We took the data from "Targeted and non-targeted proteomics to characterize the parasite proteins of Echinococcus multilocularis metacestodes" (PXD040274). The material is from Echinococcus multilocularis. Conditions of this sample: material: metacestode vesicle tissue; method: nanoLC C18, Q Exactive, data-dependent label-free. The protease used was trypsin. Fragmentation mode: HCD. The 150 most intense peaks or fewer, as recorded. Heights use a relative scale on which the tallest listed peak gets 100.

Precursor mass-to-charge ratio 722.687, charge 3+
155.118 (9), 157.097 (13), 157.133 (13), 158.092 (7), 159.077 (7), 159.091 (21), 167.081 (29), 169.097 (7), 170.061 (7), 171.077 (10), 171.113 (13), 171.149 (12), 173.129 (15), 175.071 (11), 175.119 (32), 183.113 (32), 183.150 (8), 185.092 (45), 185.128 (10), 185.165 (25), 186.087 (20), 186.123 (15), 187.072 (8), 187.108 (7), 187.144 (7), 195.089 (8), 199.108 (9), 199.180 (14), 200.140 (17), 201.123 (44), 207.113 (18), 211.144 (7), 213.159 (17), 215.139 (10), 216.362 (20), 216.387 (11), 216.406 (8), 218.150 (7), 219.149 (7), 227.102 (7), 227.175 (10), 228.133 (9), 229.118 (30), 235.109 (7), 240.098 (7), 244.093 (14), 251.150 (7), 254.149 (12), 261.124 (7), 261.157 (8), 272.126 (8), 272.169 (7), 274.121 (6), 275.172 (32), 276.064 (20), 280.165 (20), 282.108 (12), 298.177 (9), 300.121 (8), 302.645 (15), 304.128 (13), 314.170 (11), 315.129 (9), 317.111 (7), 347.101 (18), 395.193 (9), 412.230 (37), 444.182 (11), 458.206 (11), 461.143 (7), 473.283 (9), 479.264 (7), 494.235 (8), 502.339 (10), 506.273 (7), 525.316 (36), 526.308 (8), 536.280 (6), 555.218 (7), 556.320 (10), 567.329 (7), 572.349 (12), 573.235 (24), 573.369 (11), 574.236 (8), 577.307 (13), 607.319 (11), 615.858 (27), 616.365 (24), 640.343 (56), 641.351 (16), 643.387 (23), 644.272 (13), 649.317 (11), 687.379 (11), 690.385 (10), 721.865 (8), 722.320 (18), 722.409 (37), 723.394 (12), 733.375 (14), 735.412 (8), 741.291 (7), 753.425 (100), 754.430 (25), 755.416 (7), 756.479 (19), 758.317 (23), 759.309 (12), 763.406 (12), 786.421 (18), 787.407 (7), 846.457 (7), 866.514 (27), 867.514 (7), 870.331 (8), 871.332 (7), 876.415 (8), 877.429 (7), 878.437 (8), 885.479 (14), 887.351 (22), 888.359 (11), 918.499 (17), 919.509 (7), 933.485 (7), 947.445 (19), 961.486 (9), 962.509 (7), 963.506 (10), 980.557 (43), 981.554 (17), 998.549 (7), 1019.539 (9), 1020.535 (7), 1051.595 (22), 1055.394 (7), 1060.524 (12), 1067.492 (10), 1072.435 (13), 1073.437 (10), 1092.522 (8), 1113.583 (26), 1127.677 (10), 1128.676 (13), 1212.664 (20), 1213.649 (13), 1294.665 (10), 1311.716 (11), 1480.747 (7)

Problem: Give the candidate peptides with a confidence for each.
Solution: LDPSIC(+57.02)DANEANILDLHGAK (99%)

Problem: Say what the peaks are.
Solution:
mz,ion
218.150,y2
275.172,y3
412.230,y4
525.316,y5
640.343,y6
753.425,y7
866.514,y8
980.557,y9
1051.595,y10
526.308,y10^2
1294.665,y12
1480.747,y14
877.429,y16^2
229.118,b2
200.140,y2-H2O
735.412,y7-H2O
395.193,b4-H2O
201.123,a2
298.177,a3
282.108,int DPS-H2O
300.121,int DPS
315.129,int ANE
347.101,int C(+57.02)DA
458.206,int PSIC(+57.02)
479.264,int LDLH
573.235,int PSIC(+57.02)D
644.272,int PSIC(+57.02)DA
574.236,int PSIC(+57.02)D iso1
641.351,y6 iso1
754.430,y7 iso1
867.514,y8 iso1
981.554,y9 iso1

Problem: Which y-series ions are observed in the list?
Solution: y2, y3, y4, y5, y6, y7, y8, y9, y10, y12, y14 and y16.